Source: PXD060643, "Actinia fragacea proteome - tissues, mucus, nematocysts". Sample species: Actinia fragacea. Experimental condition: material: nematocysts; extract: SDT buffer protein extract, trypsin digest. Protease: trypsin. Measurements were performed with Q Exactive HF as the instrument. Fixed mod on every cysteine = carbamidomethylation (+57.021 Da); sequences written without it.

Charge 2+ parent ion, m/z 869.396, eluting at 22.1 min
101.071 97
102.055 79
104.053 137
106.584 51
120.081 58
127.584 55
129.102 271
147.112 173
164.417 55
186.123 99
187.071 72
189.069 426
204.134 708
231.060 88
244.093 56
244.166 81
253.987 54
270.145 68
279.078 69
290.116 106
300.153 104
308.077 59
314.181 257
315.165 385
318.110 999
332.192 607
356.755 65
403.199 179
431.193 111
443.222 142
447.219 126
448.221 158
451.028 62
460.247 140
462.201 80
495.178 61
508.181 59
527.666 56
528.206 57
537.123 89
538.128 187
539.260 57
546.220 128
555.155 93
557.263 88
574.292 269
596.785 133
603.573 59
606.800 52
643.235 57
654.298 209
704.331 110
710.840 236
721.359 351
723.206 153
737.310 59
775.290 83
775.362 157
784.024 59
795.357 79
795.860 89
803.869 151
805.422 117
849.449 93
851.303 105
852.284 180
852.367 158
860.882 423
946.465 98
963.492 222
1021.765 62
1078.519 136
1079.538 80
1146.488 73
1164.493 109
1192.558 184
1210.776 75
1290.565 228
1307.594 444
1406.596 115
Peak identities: y1 +K = 147.112; y2 +G = 204.134; y3 +Q = 332.192; y4 +Q = 460.247; y5 +N = 574.292; y6 +F = 721.359; y7 +K = 849.449; y8 +N = 963.492; y9 +D = 1078.519; y10 +N = 1192.558; y10²⁺ = 596.785; y11 +D = 1307.594; y11²⁺ = 654.298; y12²⁺ +I = 710.840; y13²⁺ +E = 775.362; y14²⁺ +G = 803.869; b2 +MG = 189.069; b3 +E = 318.110; b4 +I = 431.193; b5 +D = 546.220; b7 +ND = 775.290; b10 +NKF = 1164.493; b12 +NQ = 1406.596; y1-H2O = 129.102; y2-H2O = 186.123; y3-H2O = 314.181; y3-NH3 = 315.165; y4-NH3 = 443.222; y5-NH3 = 557.263; y6-NH3 = 704.331; y8-NH3 = 946.465; y11-NH3 = 1290.565; y14-NH3²⁺ = 795.357; b5-H2O = 528.206; b6-NH3 = 643.235; b10-H2O = 1146.488; a3 = 290.116; a4 = 403.199; prec-NH3²⁺ = 860.882; int(GE) = 187.071; int(GEI) = 300.153; immonium Q = 101.071; immonium E = 102.055; immonium M = 104.053; immonium F = 120.081; y14-NH3²⁺ 13C = 795.860
Possible peptides:
#1 MGEIDNDNKFNQQGK (prob. 99%)
PTMs: none | Chemical formula: C71H112N22O27S | Intensity explained: 77% | Precursor neutral mass: 1736.777 Da | Order not fixed by the main ion series: none